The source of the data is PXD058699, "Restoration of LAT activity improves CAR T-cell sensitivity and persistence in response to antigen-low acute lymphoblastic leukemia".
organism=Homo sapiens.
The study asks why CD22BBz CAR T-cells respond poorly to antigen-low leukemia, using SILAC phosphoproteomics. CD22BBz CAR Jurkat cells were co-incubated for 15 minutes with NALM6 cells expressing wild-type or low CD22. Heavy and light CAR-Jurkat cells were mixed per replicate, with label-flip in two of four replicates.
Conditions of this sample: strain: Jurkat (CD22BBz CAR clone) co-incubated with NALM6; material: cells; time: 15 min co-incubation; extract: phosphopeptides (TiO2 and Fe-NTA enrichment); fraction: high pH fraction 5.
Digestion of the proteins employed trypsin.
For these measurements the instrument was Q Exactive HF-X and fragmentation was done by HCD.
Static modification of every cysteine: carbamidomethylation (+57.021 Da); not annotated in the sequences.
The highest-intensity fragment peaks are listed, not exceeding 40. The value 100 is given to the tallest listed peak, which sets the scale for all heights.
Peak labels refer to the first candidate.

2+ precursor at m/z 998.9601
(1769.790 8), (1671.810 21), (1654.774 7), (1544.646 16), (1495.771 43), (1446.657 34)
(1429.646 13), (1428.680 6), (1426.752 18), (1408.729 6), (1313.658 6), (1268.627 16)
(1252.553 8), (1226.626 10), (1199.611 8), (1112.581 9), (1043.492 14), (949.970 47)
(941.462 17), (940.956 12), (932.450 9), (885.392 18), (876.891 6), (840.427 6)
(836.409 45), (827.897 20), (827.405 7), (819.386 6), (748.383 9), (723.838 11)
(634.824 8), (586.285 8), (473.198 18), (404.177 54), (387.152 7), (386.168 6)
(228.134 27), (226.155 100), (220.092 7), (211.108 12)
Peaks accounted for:
y2 +SN: 220.092
y4 +PS: 404.177
y15: 1544.646
y17 +PK: 1769.790
y17^2+: 885.392
b2 +VQ: 228.134
b11: 1112.581
b12 +N: 1226.626
b13 +S: 1313.658
b14 +L: 1426.752
y4-H2O: 386.168
y4-NH3: 387.152
y5-H3PO4: 473.198
y6-H3PO4: 586.285
y13-H3PO4: 1252.553
y15-H3PO4: 1446.657
y15-H3PO4^2+: 723.838
y17-H3PO4: 1671.810
y17-H3PO4^2+: 836.409
y17-NH3^2+: 876.891
b2-NH3: 211.108
b14-H2O: 1408.729
b15-H3PO4: 1495.771
b15-H3PO4^2+: 748.383
b17-H3PO4^2+: 840.427
prec-H3PO4^2+: 949.970
int(PK): 226.155
Best hit: VQPKPPHGAAENSLS(ph)PSSN, probability 99%
Mods: phosphorylation on S15; Calculated mass: 1995.9051 Da; Share of listed intensity explained: 80%; Bonds covered: 8 of 18; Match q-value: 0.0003; From protein: T-cell surface antigen CD2 (CD2, P06729); Location: 333-351; Precursor neutral mass: 1995.906 Da